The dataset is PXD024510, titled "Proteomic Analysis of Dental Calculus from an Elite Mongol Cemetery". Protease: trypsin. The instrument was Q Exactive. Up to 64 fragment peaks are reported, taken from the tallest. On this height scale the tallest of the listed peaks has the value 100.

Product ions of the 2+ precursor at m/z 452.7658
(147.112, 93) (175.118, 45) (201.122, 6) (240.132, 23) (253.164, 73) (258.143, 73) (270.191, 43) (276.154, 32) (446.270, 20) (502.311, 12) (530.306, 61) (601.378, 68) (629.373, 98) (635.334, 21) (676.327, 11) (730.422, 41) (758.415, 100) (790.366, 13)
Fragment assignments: y1 (147.112), y2 (276.154), y5 (635.334), b2 (270.191), b4 (530.306), b5 (629.373), b6 (758.415), y2-H2O (258.143), b2-NH3 (253.164), a4 (502.311), a5 (601.378), a6 (730.422)
Likeliest peptide: LRPYVEK
Confidence: 95%
Molecular formula: C42H69N11O11; Precursor error: -0.8 ppm; Intensity explained: 86%; Bond coverage: 4 of 6; Precursor neutral mass: 903.517 Da